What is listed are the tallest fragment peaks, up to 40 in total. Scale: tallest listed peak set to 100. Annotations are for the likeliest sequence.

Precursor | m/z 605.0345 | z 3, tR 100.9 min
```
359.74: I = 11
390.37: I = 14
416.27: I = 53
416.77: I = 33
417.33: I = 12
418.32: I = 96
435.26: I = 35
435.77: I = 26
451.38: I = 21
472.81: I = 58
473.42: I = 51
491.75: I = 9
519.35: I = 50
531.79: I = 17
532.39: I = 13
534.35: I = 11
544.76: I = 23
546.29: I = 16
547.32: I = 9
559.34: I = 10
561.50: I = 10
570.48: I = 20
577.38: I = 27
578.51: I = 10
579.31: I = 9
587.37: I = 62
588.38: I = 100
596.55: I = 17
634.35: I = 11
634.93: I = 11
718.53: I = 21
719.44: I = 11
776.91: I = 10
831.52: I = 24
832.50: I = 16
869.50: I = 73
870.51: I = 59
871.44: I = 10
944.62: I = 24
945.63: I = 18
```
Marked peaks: y4 at 546.29, y7 +PLL at 869.50, y7(2+) at 435.26, y8(2+) +L at 491.75, b5 at 718.53, b6 +L at 831.52, b7 +L at 944.62, b7(2+) at 472.81, b10(2+) +PLL at 634.35, b6 13C at 832.50, b7 13C at 945.63
Call: [+304.2071]-ATLGALLPLLEQNR
Est. probability: 0.90
Mods: a TMTpro tag on the N-terminus; Theoretical neutral mass: 1812.0794 Da; Precursor mass error: +1.3 ppm; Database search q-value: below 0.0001; Source protein: Pyruvate oxidase (KY5_7560c, A0A291QLY8); Residues: 323-336; Protein's organism: Streptomyces formicae; Measured neutral mass: 1812.082 Da; Stretches of unproven order: A1-A5, P8-L10, E11-R14

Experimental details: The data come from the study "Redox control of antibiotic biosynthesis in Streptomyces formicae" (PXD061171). The sample originates from Streptomyces formicae. The sample: material: whole-cell biomass; medium: SFM agar; time: 5 days growth. Digestion enzyme: trypsin. Instrument: Orbitrap Eclipse; fragmentation: CID. Fragment m/z values are accurate only to about 0.5.